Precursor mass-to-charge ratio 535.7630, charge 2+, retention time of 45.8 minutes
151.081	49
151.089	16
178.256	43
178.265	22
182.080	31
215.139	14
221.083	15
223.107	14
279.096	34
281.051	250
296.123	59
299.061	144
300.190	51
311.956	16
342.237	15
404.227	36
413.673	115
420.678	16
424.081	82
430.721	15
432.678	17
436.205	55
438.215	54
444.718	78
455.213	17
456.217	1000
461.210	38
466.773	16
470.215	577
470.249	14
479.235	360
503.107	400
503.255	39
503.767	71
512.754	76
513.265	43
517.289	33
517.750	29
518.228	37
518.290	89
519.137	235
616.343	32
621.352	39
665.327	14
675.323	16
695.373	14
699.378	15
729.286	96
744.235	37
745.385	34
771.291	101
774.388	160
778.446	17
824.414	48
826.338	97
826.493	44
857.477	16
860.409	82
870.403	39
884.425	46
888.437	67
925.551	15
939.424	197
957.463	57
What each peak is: y3 342.237, y6 695.373, y7 824.414, b6 729.286, b7 826.338, b7^2 413.673, b8 939.424, b8^2 470.215, b8-H2O^2 461.210, parent-CH4SO^2 503.767
Ranking: {"M(ox)VETHDPIL": "99%"}
Error: +0.0 ppm; Share of listed intensity explained: 23%; Bonds covered: 5 of 8; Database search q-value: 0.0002; Source protein: TP53-binding protein 1 (TP53BP1, Q12888); Neutral mass: 1069.511 Da

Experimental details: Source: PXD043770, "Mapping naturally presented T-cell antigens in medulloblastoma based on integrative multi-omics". The sample was sourced from Homo sapiens. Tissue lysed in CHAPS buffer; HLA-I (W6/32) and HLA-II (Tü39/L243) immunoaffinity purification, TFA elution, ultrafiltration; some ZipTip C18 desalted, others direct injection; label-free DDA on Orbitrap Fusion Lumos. The samples were not digested with a protease. How were the spectra acquired? On Orbitrap Fusion Lumos, using CID.